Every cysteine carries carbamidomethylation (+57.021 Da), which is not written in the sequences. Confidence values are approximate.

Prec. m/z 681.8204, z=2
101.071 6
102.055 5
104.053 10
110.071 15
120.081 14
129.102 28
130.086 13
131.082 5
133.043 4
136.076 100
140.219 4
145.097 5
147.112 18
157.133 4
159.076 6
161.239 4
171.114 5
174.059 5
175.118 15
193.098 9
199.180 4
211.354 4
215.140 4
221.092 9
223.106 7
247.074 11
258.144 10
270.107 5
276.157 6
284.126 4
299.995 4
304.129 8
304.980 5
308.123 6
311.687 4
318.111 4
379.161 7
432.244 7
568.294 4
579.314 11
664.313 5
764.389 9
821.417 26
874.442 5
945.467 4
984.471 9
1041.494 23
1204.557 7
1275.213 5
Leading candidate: ASYGYGGQFGVEK
Conf.: 99%
Modifications: none
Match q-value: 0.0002
Precursor neutral mass: 1361.626 Da
Order not fixed by the main ion series: A1-S2, G7-Q8, G10-V11
Identified fragments: 101.071 is imm. Q, 102.055 is imm. E, 120.081 is imm. F, 129.102 is y1-H2O, 130.086 is y1-NH3, 131.082 is a2, 136.076 is imm. Y, 147.112 is y1, 159.076 is b2, 193.098 is int YG-CO, 221.092 is int YG, 258.144 is y2-H2O, 276.157 is y2, 304.129 is b3-H2O, 308.123 is int SYG, 379.161 is b4, 432.244 is y4, 579.314 is y5, 764.389 is y7, 821.417 is y8, 984.471 is y9, 1041.494 is y10, 1204.557 is y11

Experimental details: Digestion was done with trypsin. Mass spectrometer Q Exactive HF-X, fragmentation HCD.